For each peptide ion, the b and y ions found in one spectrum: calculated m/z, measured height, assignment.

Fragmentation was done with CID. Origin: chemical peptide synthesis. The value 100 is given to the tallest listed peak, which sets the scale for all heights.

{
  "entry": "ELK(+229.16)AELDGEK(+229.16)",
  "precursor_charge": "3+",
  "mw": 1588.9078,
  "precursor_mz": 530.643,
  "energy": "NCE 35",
  "mass_to_charge": [188.642,243.134,253.163,281.674,300.700,336.218,339.187,376.276,395.729,400.739,457.281,460.250,495.769,505.318,514.795,543.306,562.340,600.392,607.827,671.429,674.398,677.367,730.940,790.451,800.472,913.556,919.493],
  "intensity": [1,3,2,3,1,3,2,100,22,30,51,6,7,37,70,9,63,11,32,42,26,65,14,25,36,12,2],
  "label": ["y(1)^2","b(2)","y(2)^2","y(3)^2","b(3)^2","b(4)^2","y(4)^2","y(1)","y(5)^2","b(5)^2","b(6)^2","y(6)^2","y(7)^2","y(2)","b(7)^2","b(8)^2","y(3)","b(3)","b(9)^2","b(4)","y(8)^2","y(4)","y(9)^2","y(5)","b(5)","b(6)","y(6)"]
}

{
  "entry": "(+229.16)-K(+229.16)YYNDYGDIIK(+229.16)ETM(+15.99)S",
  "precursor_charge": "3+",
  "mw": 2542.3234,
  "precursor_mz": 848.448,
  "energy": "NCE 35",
  "mass_to_charge": [294.218,354.133,375.749,457.281,514.302,571.816,587.428,653.348,681.858,701.360,739.372,750.491,758.874,795.914,815.895,840.433,852.456,913.555,953.518,1027.598,1031.085,1066.602,1095.606,1142.625,1146.130,1181.629,1238.650,1305.688,1362.709,1401.713,1477.736],
  "intensity": [1,1,1,3,8,83,5,16,10,2,100,4,21,58,20,3,6,4,13,2,16,13,16,5,8,2,4,2,1,10,3],
  "label": ["b(1)^2","y(3)","b(2)^2","b(3)^2","b(4)^2","b(5)^2","b(1)","b(6)^2","b(7)^2","y(10)^2","b(8)^2","b(2)","y(11)^2","b(9)^2","y(12)^2","y(5)","b(10)^2","b(3)","y(6)","b(4)","b(11)^2","y(7)","b(12)^2","b(5)","b(13)^2","y(8)","y(9)","b(6)","b(7)","y(10)","b(8)"]
}

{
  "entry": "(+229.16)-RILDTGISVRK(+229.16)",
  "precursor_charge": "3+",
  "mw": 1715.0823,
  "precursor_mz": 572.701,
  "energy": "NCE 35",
  "mass_to_charge": [316.226,359.742,364.237,376.276,386.271,443.271,444.795,495.319,499.355,532.377,543.329,552.832,609.374,631.445,665.916,670.914,727.466,989.630],
  "intensity": [1,2,5,9,3,2,2,100,4,1,4,16,2,2,8,4,51,3],
  "label": ["y(3)^2","y(4)^2","b(4)^2","y(1)","b(1)","b(6)^2","y(6)^2","y(7)^2","b(2)","y(2)","b(8)^2","y(8)^2","y(9)^2","y(3)","y(10)^2","b(10)^2","b(4)","y(7)"]
}

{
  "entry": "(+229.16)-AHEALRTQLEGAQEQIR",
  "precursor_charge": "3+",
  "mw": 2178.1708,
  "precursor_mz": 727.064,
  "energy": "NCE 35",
  "mass_to_charge": [273.156,288.203,301.207,319.677,376.219,416.262,438.266,454.269,504.793,545.304,567.309,568.822,586.307,625.364,636.831,638.346,673.363,689.886,714.881,718.396,744.400,751.430,753.915,771.423,801.421,806.942,817.944,871.463,882.466,930.464,939.993,946.495,1003.037,1043.548,1171.607,1272.654],
  "intensity": [5,5,21,11,26,21,21,11,16,16,37,16,5,26,11,26,26,63,68,42,11,16,21,5,63,100,32,37,63,37,68,68,42,16,5,11],
  "label": ["y(4)^2","y(2)","b(1)","b(4)^2","b(5)^2","y(3)","b(2)","b(6)^2","b(7)^2","y(4)","b(3)","b(8)^2","y(10)^2","b(9)^2","y(11)^2","b(4)","y(5)","b(10)^2","y(12)^2","b(11)^2","y(6)","b(5)","b(12)^2","y(13)^2","y(7)","y(14)^2","b(13)^2","y(15)^2","b(14)^2","y(8)","y(16)^2","b(15)^2","b(16)^2","y(9)","y(10)","y(11)"]
}

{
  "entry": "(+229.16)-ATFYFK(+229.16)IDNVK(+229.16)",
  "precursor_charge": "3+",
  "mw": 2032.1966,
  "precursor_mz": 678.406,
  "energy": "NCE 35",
  "mass_to_charge": [301.207,376.276,402.255,475.344,549.323,587.882,589.387,608.860,661.416,665.402,704.414,712.387,722.916,742.948,779.937,816.482,817.498,829.471,859.455,867.006,1174.756,1216.713],
  "intensity": [5,12,4,5,5,5,46,25,11,7,10,5,100,3,14,12,11,12,5,21,1,1],
  "label": ["b(1)","y(1)","b(2)","y(2)","b(3)","y(6)^2","y(3)","b(6)^2","y(7)^2","b(7)^2","y(4)","b(4)","b(8)^2","y(8)^2","b(9)^2","y(9)^2","y(5)","b(10)^2","b(5)","y(10)^2","y(6)","b(6)"]
}

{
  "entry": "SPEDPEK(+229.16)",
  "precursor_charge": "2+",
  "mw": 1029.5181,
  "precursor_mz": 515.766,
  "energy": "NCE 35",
  "mass_to_charge": [185.092,314.135,359.203,376.276,423.724,429.162,472.250,505.318,526.214,602.371,655.257,717.398,846.441],
  "intensity": [5,7,3,11,3,65,17,15,1,100,4,18,7],
  "label": ["b(2)","b(3)","y(4)^2","y(1)","y(5)^2","b(4)","y(6)^2","y(2)","b(5)","y(3)","b(6)","y(4)","y(5)"]
}

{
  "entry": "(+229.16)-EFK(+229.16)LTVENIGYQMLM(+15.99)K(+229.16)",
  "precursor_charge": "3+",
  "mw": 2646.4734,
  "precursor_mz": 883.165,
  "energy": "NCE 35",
  "mass_to_charge": [359.213,376.276,432.273,488.815,506.281,523.311,529.782,539.339,588.873,636.395,653.395,710.416,736.378,766.958,767.436,795.469,836.436,863.539,895.494,941.030,976.623,1006.550,1058.558,1063.092,1071.607,1077.671,1115.579,1136.610,1145.141,1176.739,1228.663,1305.782,1342.706,1419.825,1471.749,1532.909,1589.930,1752.994],
  "intensity": [3,13,4,6,3,10,1,12,15,13,23,100,1,50,46,37,1,17,6,64,3,33,8,27,1,3,29,10,3,5,4,5,4,4,3,4,3,1],
  "label": ["b(1)","y(1)","b(3)^2","b(4)^2","b(2)","y(2)","y(6)^2","b(5)^2","b(6)^2","y(3)","b(7)^2","b(8)^2","y(10)^2","b(9)^2","y(4)","b(10)^2","y(12)^2","b(3)","y(5)","b(12)^2","b(4)","b(13)^2","y(6)","b(14)^2","y(14)^2","b(5)","y(7)","b(15)^2","y(15)^2","b(6)","y(8)","b(7)","y(9)","b(8)","y(10)","b(9)","b(10)","b(11)"]
}

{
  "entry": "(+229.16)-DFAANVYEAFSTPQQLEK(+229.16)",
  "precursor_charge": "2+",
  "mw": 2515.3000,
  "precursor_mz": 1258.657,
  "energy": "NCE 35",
  "mass_to_charge": [376.276,492.266,505.318,563.303,618.402,634.340,746.461,748.383,847.451,874.520,941.991,971.572,1010.514,1072.620,1139.557,1159.652,1210.594,1306.720,1357.663,1377.758,1444.695,1506.800,1545.742,1669.864,1768.932,1770.854,1882.975,1898.912,1954.012],
  "intensity": [5,4,6,9,8,9,5,31,43,1,1,100,28,24,46,45,49,32,34,38,21,21,20,41,9,5,7,1,5],
  "label": ["y(1)","b(2)","y(2)","b(3)","y(3)","b(4)","y(4)","b(5)","b(6)","y(5)","y(14)^2","y(6)","b(7)","y(7)","b(8)","y(8)","b(9)","y(9)","b(10)","y(10)","b(11)","y(11)","b(12)","y(12)","y(13)","b(14)","y(14)","b(15)","y(15)"]
}

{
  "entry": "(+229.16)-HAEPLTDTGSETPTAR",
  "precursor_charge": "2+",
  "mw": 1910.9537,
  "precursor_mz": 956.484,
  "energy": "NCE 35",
  "mass_to_charge": [367.229,438.266,444.257,545.304,567.309,568.265,664.362,674.347,734.859,761.379,777.446,818.400,878.493,919.448,993.520,1034.475,1094.568,1135.523,1151.589,1238.621,1248.607,1345.659,1367.664,1468.712,1474.702,1545.739,1737.849],
  "intensity": [20,19,5,22,61,8,2,1,1,2,7,6,7,76,56,6,2,8,2,1,3,100,19,6,20,31,4],
  "label": ["b(1)","b(2)","y(4)","y(5)","b(3)","y(11)^2","b(4)","y(6)","b(12)^2","y(7)","b(5)","y(8)","b(6)","y(9)","b(7)","y(10)","b(8)","y(11)","b(9)","b(10)","y(12)","y(13)","b(11)","b(12)","y(14)","y(15)","b(15)"]
}

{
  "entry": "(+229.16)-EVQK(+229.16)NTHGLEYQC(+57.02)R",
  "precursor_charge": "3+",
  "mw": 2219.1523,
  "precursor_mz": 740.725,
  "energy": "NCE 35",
  "mass_to_charge": [335.150,359.213,458.281,463.208,472.302,529.324,531.743,579.848,582.267,586.340,626.271,639.288,648.377,676.888,733.430,755.314,797.951,817.917,868.398,879.483,881.946,925.420,931.481,943.598,1023.528,1057.641,1062.479,1158.688,1163.526,1277.569],
  "intensity": [5,19,32,5,19,41,19,57,5,16,76,22,86,54,14,22,100,16,16,27,22,81,51,43,73,5,30,5,14,8],
  "label": ["y(2)","b(1)","b(2)","y(3)","b(4)^2","b(5)^2","y(8)^2","b(6)^2","y(9)^2","b(3)","y(4)","y(10)^2","b(7)^2","b(8)^2","b(9)^2","y(5)","b(10)^2","y(11)^2","y(6)","b(11)^2","y(12)^2","y(7)","y(13)^2","b(4)","b(13)^2","b(5)","y(8)","b(6)","y(9)","y(10)"]
}

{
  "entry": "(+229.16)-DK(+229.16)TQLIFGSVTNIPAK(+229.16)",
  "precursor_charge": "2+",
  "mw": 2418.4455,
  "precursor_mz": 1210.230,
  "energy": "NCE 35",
  "mass_to_charge": [345.197,376.276,447.313,544.366,657.450,681.413,702.455,724.929,771.493,774.464,803.503,824.987,859.506,872.540,882.009,931.561,938.551,971.609,987.077,1022.596,1038.135,1044.645,1058.641,1115.662,1157.729,1262.731,1304.798,1361.819,1375.815,1448.851,1488.899,1547.920,1616.957,1648.967,1718.005,1763.010,1876.094],
  "intensity": [2,19,3,100,12,4,7,7,8,5,5,7,4,27,26,17,22,11,2,3,44,31,6,23,45,29,27,8,11,9,6,13,4,7,5,30,63],
  "label": ["b(1)","y(1)","y(2)","y(3)","y(4)","b(8)^2","b(2)","b(9)^2","y(5)","b(10)^2","b(3)","b(11)^2","y(14)^2","y(6)","b(12)^2","b(4)","b(13)^2","y(7)","b(14)^2","b(15)^2","y(15)^2","b(5)","y(8)","y(9)","b(6)","y(10)","b(7)","b(8)","y(11)","b(9)","y(12)","b(10)","y(13)","b(11)","y(14)","b(12)","b(13)"]
}